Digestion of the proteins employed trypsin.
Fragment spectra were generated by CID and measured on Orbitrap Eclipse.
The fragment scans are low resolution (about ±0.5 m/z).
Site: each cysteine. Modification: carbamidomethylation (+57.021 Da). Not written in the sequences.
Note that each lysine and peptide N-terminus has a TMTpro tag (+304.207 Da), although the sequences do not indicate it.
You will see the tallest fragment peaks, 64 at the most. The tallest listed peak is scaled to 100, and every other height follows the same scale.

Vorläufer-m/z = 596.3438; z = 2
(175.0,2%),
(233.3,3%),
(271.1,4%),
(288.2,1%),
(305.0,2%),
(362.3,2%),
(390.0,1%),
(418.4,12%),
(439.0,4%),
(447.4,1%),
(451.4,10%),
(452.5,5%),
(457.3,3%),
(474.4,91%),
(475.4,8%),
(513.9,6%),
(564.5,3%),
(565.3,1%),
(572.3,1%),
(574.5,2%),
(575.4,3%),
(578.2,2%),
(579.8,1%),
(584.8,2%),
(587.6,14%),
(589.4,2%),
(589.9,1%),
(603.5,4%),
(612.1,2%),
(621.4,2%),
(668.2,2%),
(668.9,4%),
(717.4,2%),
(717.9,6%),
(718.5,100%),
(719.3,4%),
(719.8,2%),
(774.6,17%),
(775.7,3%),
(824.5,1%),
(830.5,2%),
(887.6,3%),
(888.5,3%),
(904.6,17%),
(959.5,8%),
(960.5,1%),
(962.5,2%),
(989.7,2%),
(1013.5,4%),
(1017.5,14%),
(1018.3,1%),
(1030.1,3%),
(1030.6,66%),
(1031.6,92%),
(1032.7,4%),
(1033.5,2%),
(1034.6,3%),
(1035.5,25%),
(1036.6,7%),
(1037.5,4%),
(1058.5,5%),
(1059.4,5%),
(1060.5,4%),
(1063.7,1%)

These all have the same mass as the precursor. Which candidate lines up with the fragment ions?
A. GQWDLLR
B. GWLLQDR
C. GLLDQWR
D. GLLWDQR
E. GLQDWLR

GLQDWLR, labeled E. The number of matched b and y ions is 6 for A, 6 for B, 6 for C, 8 for D and 11 for E.

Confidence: confident
Peaks accounted for: 718.5 = b4 | 474.4 = y3 | 904.6 = b5 | 1017.5 = b6 | 587.6 = precursor-H2O^2+ | 475.4 = b2 | 603.5 = b3 | 887.6 = b5-NH3 | 575.4 = a3 | 589.4 = y4 | 717.4 = y5 | 362.3 = b1 | 447.4 = a2